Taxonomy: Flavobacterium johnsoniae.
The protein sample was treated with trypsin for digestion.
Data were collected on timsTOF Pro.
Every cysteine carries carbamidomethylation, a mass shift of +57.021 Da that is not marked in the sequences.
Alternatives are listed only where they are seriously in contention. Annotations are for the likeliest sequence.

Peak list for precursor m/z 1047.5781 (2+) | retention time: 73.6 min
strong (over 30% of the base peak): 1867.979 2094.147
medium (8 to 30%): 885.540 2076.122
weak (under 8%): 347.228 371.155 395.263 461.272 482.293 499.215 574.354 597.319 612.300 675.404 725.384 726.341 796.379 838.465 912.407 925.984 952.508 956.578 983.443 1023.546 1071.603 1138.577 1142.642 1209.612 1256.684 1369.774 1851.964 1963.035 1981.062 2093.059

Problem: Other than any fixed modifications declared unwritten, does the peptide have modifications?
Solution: The answer is no.

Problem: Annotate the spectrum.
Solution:
347.228: y3+ +SLK
461.272: y4+ +N
574.354: y5+ +L
675.404: y6+ +T
885.540: y8+ +PI
956.578: y9+ +A
1071.603: y10+ +D
1142.642: y11+ +A
1256.684: y12+ +N
1369.774: y13+ +L
1867.979: y18+
1981.062: y19+ +L
395.263: b4+
482.293: b5+ +S
597.319: b6+ +D
725.384: b7+ +Q
838.465: b8+ +L
952.508: b9+ +N
1023.546: b10+ +A
1138.577: b11+ +D
1209.612: b12+ +A
925.984: y18-NH3++
1963.035: y19-H2O+
2094.147: p+
371.155: PASD internal
499.215: PASDQ internal
612.300: PASDQL internal

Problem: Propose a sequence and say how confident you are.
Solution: LLPASDQLNADAPITLNSLK (prob. 0.99)

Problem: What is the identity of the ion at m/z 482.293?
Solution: m/z 482.293 = b5+; the first 5 residues (LLPAS), charge 1+.

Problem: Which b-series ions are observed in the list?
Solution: b4, b5, b6, b7, b8, b9, b10, b11 and b12.

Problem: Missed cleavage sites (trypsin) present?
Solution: Zero.